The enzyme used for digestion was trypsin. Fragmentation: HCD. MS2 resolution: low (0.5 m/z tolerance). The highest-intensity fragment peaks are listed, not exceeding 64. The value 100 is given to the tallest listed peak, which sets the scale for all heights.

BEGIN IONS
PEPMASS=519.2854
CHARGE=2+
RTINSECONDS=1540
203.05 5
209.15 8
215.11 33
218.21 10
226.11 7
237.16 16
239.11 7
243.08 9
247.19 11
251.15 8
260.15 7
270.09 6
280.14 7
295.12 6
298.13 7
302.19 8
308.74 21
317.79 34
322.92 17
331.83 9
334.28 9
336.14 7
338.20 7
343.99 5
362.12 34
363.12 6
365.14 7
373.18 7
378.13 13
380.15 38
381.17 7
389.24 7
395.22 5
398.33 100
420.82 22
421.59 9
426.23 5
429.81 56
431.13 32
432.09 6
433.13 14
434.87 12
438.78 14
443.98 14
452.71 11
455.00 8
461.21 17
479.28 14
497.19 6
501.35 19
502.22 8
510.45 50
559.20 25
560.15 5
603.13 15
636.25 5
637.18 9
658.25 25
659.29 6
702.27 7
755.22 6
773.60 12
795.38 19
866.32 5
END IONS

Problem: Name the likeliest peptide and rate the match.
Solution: ELHVKPSID
P(correct): 99%

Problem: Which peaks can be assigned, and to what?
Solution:
mz,ion
215.11,a2
243.08,b2
247.19,y2
280.14,y5²⁺
362.12,b3-H2O
380.15,b3
381.17,b3 iso1
398.33,y7²⁺
431.13,y4
432.09,y4 iso1
452.71,b8²⁺
461.21,b4-H2O
479.28,b4
510.45,prec-H2O²⁺
559.20,y5
560.15,y5 iso1
658.25,y6
659.29,y6 iso1
795.38,y7

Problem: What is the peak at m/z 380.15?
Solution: The annotation at m/z 380.15 is b3, which stands for the first 3 residues (ELH), charge 1+.

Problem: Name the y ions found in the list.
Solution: y2, y4, y5, y6 and y7.

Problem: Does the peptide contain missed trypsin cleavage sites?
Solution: None were missed.